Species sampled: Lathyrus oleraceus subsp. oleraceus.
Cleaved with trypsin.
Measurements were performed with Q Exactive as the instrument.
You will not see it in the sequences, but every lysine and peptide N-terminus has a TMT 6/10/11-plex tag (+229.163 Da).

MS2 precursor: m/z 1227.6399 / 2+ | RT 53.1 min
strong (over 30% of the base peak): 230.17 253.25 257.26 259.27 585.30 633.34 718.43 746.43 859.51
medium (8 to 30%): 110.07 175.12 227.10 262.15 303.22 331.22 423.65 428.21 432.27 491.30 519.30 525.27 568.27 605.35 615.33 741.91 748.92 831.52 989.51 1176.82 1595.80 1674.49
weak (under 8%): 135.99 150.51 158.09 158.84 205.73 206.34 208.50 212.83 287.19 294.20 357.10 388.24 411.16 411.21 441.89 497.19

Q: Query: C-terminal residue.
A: R (arginine).

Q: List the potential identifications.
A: TTSNLLPVTGHDQYLPPESR
Match probability: 0.90
Also possible: nothing close

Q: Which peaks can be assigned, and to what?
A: b4 (633.34); b5 (746.43); y5 (585.30); b6 (859.51); a5 (718.43); tag ion (230.17); a4 (605.35); b1 (331.22); y8 (989.51); b3 (519.30); y2 (262.15); a6 (831.52); b2 (432.27); y5-NH3 (568.27); y1 (175.12); imm H (110.07); a1 (303.22); b4-H2O (615.33); int(PE) (227.10); a3 (491.30); int(TGHD) (411.16); y1-NH3 (158.09)

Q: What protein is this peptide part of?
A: Low-temperature-induced 65 kDa protein (KIW84_012911, A0A9D5BIT4, Pisum sativum), residues 328 to 347.